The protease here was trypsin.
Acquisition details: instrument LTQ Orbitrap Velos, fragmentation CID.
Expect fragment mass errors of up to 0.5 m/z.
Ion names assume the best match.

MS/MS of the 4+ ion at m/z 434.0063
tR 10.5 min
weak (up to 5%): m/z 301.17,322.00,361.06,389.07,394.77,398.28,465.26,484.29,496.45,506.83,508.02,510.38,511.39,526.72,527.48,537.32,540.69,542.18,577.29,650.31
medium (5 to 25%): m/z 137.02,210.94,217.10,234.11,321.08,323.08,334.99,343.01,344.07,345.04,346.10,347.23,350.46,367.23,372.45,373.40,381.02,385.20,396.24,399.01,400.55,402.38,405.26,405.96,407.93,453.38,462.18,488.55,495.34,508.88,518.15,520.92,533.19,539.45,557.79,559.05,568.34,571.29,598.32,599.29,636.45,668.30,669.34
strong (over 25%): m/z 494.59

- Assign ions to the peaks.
  - 137.02: y1-H2O
- 234.11: b2-H2O
- 350.46: b6²⁺
- 385.20: y3
- 453.38: y8²⁺
- 462.18: b4
- 484.29: y4
- 494.59: y13³⁺
- 568.34: y10²⁺
- 571.29: y5
- 598.32: b5
- 636.45: y11²⁺
- 668.30: y6
- 669.34: y6 M+1

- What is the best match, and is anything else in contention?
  {"DK(+8)PIK(+8)TETK(+8)PSVTEK(+8)": 0.99}

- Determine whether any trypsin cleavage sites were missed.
  There are none.

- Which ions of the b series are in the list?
  b4, b5 and b6.

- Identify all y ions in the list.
  y3, y4, y5, y6, y8, y10, y11 and y13.

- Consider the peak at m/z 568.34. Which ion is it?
  That's y10²⁺ at m/z 568.34, in other words the last 10 residues (TETKPSVTEK), charge 2+.